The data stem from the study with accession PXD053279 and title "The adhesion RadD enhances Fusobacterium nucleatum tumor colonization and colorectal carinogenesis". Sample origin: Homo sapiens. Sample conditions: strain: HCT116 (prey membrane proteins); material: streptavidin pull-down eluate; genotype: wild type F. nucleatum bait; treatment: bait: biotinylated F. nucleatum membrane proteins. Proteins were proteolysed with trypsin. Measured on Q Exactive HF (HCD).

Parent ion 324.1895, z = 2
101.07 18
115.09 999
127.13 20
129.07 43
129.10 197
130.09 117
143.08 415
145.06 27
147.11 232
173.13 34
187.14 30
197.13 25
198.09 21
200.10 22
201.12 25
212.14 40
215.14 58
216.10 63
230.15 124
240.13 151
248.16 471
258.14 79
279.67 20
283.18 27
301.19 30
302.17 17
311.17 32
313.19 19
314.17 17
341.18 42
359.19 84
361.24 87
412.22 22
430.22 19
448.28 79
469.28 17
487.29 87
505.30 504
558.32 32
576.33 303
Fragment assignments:
147.11  y1+
248.16  y2+
361.24  y3+
448.28  y4+
505.30  y5+
576.33  y6+
143.08  b2+
200.10  b3+
129.10  y1-H2O+
130.09  y1-NH3+
230.15  y2-H2O+
487.29  y5-H2O+
558.32  y6-H2O+
279.67  y6-H2O++
115.09  a2+
101.07  int. AG-CO
129.07  int. AG
145.06  int. GS
173.13  int. SL-CO
187.14  int. LT-CO
197.13  int. LT-H2O
198.09  int. AGS-H2O
201.12  int. SL
215.14  int. LT
216.10  int. AGS
240.13  int. GSL-H2O
258.14  int. GSL
302.17  int. SLT
359.19  int. GSLT
Best match: AAGSLTK
Chance of being right: 99%
Other contenders: n/a
PTMs: none
Molecular formula: C27H50N8O10
Precursor error: -0.8 ppm
Intensity explained: 94%
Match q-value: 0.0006
Organism: Homo sapiens
Measured neutral mass: 646.364 Da
Order taken from the database: none